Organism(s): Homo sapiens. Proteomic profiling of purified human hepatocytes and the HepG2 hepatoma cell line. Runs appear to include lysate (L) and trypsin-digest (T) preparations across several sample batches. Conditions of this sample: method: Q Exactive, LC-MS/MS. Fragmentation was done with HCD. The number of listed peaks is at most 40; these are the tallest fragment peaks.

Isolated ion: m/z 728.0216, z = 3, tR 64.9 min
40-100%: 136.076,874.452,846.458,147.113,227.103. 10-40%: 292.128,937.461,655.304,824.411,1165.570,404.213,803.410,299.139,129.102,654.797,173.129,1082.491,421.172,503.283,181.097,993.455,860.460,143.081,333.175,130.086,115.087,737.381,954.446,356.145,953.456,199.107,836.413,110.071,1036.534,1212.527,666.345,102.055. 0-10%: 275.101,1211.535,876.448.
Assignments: 102.055 imm. E, 115.087 int AA-CO, 129.102 y1-H2O+, 130.086 y1-NH3+, 136.076 imm. Y, 143.081 int AA, 147.113 y1+, 199.107 int PE-CO, 227.103 int PE, 333.175 y3+, 356.145 int PEE, 404.213 y4+, 503.283 y5+, 654.797 y12++, 655.304 y12++ M+1, 666.345 y6+, 737.381 y7+, 803.410 b9+, 824.411 y8+, 846.458 a10+, 874.452 b10+, 953.456 y9+, 1082.491 y10+, 1211.535 y11+
Candidates: {"AGGGYRLGAAPEEESAYVAGEK": 0.99}
Modifications: none
Molecular formula: C94H144N26O34
Calculated mass: 2181.0338 Da
Intensity explained: 67%
Source protein: NSFL1 cofactor p47 (NSFL1C, Q9UNZ2)
Organism: Homo sapiens
Stretches of unproven order: A1-A9, G20-E21